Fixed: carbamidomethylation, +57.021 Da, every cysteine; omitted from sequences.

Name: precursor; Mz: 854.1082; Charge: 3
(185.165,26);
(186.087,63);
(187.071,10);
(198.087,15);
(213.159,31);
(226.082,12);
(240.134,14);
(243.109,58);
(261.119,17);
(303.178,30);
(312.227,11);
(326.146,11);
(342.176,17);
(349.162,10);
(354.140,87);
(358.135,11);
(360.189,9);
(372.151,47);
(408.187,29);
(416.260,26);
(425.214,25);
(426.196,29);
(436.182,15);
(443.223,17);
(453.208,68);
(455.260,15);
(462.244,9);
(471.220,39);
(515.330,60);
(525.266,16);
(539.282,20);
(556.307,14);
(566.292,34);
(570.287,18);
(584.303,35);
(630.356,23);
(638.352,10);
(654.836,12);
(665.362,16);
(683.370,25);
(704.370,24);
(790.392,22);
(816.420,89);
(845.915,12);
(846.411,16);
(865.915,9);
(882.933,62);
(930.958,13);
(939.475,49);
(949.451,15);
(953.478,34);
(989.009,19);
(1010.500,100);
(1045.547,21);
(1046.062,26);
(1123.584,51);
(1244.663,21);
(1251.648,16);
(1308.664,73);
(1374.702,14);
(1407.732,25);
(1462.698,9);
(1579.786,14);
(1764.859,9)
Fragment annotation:
* 185.165 = int. VL-CO
* 186.087 = int. GQ
* 187.071 = b2
* 213.159 = int. VL
* 226.082 = b3-H2O
* 243.109 = int. GGQ
* 303.178 = y2
* 312.227 = int. VLV
* 342.176 = int. GGQV
* 354.140 = b4-H2O
* 358.135 = int. GQGD
* 372.151 = b4
* 416.260 = y3
* 443.223 = a5
* 453.208 = b5-H2O
* 471.220 = b5
* 515.330 = y4
* 556.307 = a6
* 566.292 = b6-H2O
* 584.303 = b6
* 630.356 = y5
* 654.836 = y12++
* 665.362 = b7-H2O
* 683.370 = b7
* 704.370 = y13++
* 790.392 = y15++
* 816.420 = y7
* 845.915 = y16-NH3++
* 846.411 = y16-NH3++ 13C
* 882.933 = y17++
* 930.958 = y18-NH3++
* 939.475 = y18++
* 953.478 = y8
* 989.009 = y19++
* 1010.500 = y9
* 1045.547 = y20++
* 1123.584 = y10
* 1251.648 = y11
* 1308.664 = y12
* 1407.732 = y13
* 1579.786 = y15
* 1764.859 = y17
Best candidate: EGGQVLVLGQGDVGQLGHGEDVIQR (99%)
Modifications: none | Calculated mass: 2559.3041 Da | Precursor mass error: -0.5 ppm | Explained intensity: 80% | Backbone bonds with an ion: 18 of 24 | Residues whose order the peaks leave open: E1-G2, G3-Q4, G9-Q10, G11-D12, G19-E20, Q24-R25

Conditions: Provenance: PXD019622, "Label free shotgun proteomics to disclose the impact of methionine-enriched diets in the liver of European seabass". The origin of the sample is Dicentrarchus labrax. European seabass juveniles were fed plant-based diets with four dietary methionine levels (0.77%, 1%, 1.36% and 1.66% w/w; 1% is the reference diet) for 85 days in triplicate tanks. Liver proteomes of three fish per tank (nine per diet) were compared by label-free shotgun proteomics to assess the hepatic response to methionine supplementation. The sample: material: liver; time: 85 days of feeding. enzyme=trypsin. MS used: Q Exactive.